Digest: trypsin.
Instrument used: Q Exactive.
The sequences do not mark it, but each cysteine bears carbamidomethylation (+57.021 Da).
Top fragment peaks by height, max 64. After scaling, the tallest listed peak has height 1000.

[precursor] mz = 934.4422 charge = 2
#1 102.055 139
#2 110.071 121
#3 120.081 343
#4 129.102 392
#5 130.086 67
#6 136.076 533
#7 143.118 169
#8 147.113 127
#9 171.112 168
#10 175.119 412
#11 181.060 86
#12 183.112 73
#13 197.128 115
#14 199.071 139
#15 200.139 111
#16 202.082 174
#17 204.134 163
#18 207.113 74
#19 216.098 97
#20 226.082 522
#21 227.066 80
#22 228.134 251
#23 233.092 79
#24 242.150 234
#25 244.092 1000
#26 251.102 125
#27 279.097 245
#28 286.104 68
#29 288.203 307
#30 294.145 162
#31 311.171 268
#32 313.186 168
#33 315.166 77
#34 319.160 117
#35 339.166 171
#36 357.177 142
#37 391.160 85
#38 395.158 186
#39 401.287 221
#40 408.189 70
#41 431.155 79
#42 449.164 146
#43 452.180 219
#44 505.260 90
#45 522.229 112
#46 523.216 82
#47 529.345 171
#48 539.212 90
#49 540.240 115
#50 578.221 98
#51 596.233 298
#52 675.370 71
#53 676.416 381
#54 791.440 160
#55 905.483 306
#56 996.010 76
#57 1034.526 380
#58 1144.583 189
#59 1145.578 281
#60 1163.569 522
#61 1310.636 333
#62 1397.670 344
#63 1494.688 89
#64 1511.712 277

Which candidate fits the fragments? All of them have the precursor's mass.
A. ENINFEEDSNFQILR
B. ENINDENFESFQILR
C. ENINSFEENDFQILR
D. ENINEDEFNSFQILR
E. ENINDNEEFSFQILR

Pick C, ENINSFEENDFQILR. Matched fragment ions of the b and y series: 9 for A, 9 for B, 14 for C, 9 for D and 9 for E.

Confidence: very high, 99%
Peak identities: a1 102.055; F immonium 120.081; y1 175.119; int(NI-CO) 200.139; int(NS) 202.082; a2 216.098; b2-H2O 226.082; b2-NH3 227.066; int(NI) 228.134; int(QI) 242.150; b2 244.092; y2 288.203; int(INS) 315.166; b3-H2O 339.166; b3 357.177; int(DFQ) 391.160; y3 401.287; y4 529.345; b5-H2O 540.240; y5 676.416; y6 791.440; y7 905.483; y8 1034.526; y9 1163.569; y10 1310.636; y11 1397.670; y12-NH3 1494.688; y12 1511.712